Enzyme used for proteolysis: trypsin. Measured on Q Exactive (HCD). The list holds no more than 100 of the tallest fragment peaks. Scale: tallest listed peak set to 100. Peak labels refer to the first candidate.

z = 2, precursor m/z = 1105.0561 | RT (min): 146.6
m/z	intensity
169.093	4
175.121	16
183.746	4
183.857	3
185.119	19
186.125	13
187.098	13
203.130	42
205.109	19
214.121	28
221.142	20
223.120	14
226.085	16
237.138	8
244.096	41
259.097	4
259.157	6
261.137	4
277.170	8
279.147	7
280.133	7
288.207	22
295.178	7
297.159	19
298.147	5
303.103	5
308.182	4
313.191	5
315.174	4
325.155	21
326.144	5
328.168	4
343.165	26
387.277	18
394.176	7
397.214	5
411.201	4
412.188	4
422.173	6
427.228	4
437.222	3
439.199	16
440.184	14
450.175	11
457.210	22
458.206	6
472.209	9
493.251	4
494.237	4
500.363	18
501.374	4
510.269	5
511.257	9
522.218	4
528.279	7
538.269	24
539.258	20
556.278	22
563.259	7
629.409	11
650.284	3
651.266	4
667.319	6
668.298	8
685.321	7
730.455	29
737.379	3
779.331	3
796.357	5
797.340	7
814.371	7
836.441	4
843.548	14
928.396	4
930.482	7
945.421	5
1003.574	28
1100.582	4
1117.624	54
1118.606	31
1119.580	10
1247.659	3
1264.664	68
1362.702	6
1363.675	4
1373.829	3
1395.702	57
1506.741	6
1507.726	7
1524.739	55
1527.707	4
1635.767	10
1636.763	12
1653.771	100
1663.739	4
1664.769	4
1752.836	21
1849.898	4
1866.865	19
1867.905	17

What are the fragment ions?
175.121 → y1
186.125 → int. NV-CO
214.121 → int. NV
226.085 → b2-H2O
244.096 → b2
259.097 → int. EE
288.207 → y2
313.191 → int. VNV
315.174 → a3
325.155 → b3-H2O
326.144 → b3-NH3
328.168 → int. NVN
343.165 → b3
387.277 → y3
439.199 → b4-H2O
440.184 → b4-NH3
457.210 → b4
472.209 → int. NVEE
500.363 → y4
538.269 → b5-H2O
539.258 → b5-NH3
556.278 → b5
629.409 → y5
667.319 → b6-H2O
668.298 → b6-NH3
685.321 → b6
730.455 → y6
796.357 → b7-H2O
797.340 → b7-NH3
814.371 → b7
843.548 → y7
945.421 → b8
1003.574 → y8
1100.582 → y9-NH3
1117.624 → y9
1247.659 → y10-NH3
1849.898 → y15-NH3

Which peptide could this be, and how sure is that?
ENVNVEEMFNC[+57.0215]ITELVLR (confident)